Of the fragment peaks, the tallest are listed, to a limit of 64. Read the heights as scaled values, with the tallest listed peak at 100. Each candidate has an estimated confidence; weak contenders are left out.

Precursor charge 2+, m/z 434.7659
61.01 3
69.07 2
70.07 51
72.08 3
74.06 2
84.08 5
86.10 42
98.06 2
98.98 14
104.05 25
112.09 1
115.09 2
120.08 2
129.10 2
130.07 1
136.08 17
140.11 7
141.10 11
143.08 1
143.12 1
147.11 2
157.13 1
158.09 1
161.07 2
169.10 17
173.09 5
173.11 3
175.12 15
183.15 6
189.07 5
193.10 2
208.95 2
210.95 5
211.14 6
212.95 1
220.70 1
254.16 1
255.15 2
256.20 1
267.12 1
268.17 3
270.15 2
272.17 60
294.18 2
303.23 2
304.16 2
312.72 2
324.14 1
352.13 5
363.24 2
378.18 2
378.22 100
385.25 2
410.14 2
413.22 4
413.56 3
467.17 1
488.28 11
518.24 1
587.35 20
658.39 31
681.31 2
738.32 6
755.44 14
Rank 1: IPAVK[Propionyl]ER, probability 0.90
Modified residues: propionylation on K5; Elemental formula: C39H69N11O11; Precursor error: -0.6 ppm; Share of listed intensity explained: 61%; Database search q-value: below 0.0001; Measured neutral mass: 867.517 Da; Order not fixed by the main ion series: none
Peak assignments: 70.07 [immonium P], 72.08 [immonium V], 86.10 [immonium L/I], 112.09 [immonium R-17], 141.10 [int. PA-28], 158.09 [y1-17], 169.10 [int. PA], 175.12 [y1], 183.15 [a2], 211.14 [b2], 268.17 [int. PAV], 294.18 [y4^2], 304.16 [y2], 363.24 [b4-18], 378.22 [y6^2], 488.28 [y3], 587.35 [y4], 658.39 [y5], 755.44 [y6]

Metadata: The sample is from Homo sapiens. Recorded for this sample: strain: U2OS; material: cells (histone gel bands from total extract). Enzyme: trypsin. Fragmentation by HCD; spectra measured on Q Exactive HF.